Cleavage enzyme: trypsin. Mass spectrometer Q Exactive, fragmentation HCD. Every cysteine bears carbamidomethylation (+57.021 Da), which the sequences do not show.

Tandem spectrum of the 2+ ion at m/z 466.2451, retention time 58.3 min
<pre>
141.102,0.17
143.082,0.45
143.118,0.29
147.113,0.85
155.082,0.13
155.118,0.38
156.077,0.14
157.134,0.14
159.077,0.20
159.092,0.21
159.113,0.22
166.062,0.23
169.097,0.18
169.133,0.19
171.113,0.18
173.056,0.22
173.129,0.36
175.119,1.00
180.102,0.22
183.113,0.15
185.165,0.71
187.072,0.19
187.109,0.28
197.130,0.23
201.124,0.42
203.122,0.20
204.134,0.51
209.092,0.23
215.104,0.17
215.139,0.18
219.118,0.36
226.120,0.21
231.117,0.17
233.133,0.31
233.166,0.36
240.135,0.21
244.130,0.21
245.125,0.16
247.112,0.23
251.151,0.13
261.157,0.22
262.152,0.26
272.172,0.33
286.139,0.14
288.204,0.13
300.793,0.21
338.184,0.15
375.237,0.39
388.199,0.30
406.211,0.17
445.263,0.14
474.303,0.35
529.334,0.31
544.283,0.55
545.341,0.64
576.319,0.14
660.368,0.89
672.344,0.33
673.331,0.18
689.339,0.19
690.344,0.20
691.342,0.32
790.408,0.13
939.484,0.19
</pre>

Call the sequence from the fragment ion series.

Converting the precursor at m/z 466.2451 (2+) to neutral mass gives 930.476 Da.

y series from the C-terminal end, starting value H2O + H+ (19.018):
y1 175.119: +156.101 = R
y2 262.152: +87.033 = S
y3 375.237: +113.085 = L/I
y4 474.303: +99.066 = V
y5 545.341: +71.038 = A
y6 660.368: +115.027 = D
Spacing between the final y ion and MH+: 271.11 = a gap (could be D + R, in either order)

Together the steps give {271.11}DAVLSR, with each open stretch written as its mass. L = Leu or Ile.

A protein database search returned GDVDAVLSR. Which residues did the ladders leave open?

Gap 271.11 -> GDV (271.117)
Calculated mass 930.477 Da; observed 930.476 Da.

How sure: confident
Assigned peaks:
175.12	y1
262.15	y2
375.24	y3
474.30	y4
545.34	y5
660.37	y6
173.06	b2
245.13	y2-NH3
244.13	a3
286.14	VDA internal